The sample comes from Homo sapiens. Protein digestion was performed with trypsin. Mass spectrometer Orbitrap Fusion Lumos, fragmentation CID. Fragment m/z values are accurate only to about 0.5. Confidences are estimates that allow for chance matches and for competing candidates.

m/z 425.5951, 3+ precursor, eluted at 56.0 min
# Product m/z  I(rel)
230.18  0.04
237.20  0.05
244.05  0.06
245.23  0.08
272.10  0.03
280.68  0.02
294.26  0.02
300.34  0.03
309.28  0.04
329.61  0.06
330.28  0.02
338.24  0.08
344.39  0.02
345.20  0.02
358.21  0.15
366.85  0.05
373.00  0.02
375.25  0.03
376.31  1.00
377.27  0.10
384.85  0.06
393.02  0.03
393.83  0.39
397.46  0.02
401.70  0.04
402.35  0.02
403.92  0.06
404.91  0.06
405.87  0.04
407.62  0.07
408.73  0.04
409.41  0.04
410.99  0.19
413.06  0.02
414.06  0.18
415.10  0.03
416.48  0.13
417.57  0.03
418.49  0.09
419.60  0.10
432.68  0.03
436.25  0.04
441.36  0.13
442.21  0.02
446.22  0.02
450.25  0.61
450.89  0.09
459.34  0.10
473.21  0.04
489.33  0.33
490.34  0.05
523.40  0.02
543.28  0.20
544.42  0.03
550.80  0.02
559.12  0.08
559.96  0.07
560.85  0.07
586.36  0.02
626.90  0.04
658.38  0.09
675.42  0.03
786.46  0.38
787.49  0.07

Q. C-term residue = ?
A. K, lysine.

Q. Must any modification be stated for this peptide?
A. Yes, it carries a TMT 6/10/11-plex tag on the N-terminus and a TMT 6/10/11-plex tag on K7.

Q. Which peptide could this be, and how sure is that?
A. [+229.1629]-QLEDALK[+229.1629]
Estimated confidence: fairly high, 90%
Lower-ranked matches: [+229.1629]-AIEDQLK[+229.1629], very low, 5%
More than one peptide fits the precursor and some of the fragments.

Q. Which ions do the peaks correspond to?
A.
376.31: y1
450.25: b6(2+)
393.83: b5(2+)
786.46: b5
489.33: y2
358.21: b1 or b4(2+)
441.36: b6-H2O(2+)
377.27: y1 iso1
419.60: prec-H2O(3+)
459.34: y6(2+)
658.38: y4-NH3
338.24: y4(2+)
245.23: y2(2+)
490.34: y2 iso1
675.42: y4
330.28: a1

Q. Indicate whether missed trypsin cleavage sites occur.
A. No, none.